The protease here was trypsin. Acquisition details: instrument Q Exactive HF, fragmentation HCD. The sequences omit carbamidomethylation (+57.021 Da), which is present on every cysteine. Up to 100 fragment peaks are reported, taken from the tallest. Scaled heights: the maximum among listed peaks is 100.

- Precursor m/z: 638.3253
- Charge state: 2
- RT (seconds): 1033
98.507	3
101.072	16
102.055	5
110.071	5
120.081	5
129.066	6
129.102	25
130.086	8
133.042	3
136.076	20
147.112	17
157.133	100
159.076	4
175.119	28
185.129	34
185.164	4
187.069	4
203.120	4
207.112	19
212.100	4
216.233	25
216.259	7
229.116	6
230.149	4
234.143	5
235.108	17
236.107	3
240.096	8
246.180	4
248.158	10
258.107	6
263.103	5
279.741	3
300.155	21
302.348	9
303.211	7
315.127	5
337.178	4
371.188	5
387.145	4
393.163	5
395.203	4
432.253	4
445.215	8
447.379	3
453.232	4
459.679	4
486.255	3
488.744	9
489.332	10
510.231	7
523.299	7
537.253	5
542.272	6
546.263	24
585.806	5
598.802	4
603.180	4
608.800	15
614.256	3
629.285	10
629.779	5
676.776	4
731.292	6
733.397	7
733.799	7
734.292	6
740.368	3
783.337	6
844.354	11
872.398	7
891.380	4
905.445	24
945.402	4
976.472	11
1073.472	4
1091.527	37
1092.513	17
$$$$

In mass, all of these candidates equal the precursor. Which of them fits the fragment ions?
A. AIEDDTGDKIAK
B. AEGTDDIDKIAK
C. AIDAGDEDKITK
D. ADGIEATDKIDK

C = AIDAGDEDKITK.

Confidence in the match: secure
Fragment assignments: internal AG-28 = 101.072, E immonium = 102.055, internal AG = 129.066, y1-18 = 129.102, y1-17 = 130.086, y1 = 147.112, a2 = 157.133, internal DA-28 = 159.076, b2 = 185.129, internal DA = 187.069, internal ID = 229.116, y2-18 = 230.149, y2 = 248.158, b3 = 300.155, b4 = 371.188, y8^2 = 453.232, internal EDKI = 486.255, y9^2 = 488.744, y4 = 489.332, y10-18^2 = 537.253, y10^2 = 546.263, y6 = 733.397, y8 = 905.445, y9 = 976.472, y10 = 1091.527